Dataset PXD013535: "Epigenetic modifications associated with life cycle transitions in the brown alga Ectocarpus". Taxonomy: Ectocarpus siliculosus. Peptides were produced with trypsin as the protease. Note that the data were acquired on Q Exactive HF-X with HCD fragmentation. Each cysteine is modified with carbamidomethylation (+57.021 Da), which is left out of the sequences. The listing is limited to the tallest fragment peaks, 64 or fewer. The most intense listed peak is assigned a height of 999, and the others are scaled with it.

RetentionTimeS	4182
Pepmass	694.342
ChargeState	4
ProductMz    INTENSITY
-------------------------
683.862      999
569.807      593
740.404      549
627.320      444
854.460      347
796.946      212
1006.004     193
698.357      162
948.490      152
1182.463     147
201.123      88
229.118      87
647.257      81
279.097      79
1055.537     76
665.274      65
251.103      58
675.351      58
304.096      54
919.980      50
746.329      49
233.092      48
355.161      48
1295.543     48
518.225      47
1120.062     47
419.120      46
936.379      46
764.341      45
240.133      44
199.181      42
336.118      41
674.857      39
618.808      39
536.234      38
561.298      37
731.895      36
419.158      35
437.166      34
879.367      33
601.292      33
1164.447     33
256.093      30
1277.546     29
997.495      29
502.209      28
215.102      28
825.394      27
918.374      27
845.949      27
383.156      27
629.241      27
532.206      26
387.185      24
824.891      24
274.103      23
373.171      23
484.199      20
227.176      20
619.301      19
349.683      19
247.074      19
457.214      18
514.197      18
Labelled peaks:
y6+	698.357
y6++	349.683
y10++	569.807
y11++	627.320
y12++	683.862
y13++	740.404
y14++	796.946
y15++	854.460
y16++	919.980
y17++	948.490
y18++	1006.004
y19++	1055.537
y20++	1120.062
b2+	279.097
b3+	336.118
b4+	437.166
b5+	536.234
b6+	665.274
b7+	764.341
b8+	879.367
b11+	1182.463
b12+	1295.543
y10-NH3++	561.298
y11-NH3++	618.808
y12-H2O++	674.857
y12-NH3++	675.351
y13-NH3++	731.895
y15-NH3++	845.949
y18-NH3++	997.495
b4-H2O+	419.158
b5-H2O+	518.225
b7-H2O+	746.329
b9-H2O+	918.374
b11-H2O+	1164.447
a2+	251.103
LI-CO internal	199.181
TV internal	201.123
VD internal	215.102
LI internal	227.176
VE internal	229.118
MD internal	247.074
DGT-H2O internal	256.093
DGT internal	274.103
DGM internal	304.096
DGTV internal	373.171
GTVE internal	387.185
DGMD internal	419.120
DGQR internal	457.214
Proposed peptide: YDGTVEVDGMDLILDGQRVPTSHTR
Confidence in the match: 99%
Modified residues: none
Molecular formula: C117H188N34O42S
Calculated monoisotopic mass: 2773.3341 Da
Matched intensity: 91%
Cleavages seen: 15 of 24
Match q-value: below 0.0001
Protein's organism: Ectocarpus siliculosus
Order taken from the database: Y1-D2, G16-V19, P20-R25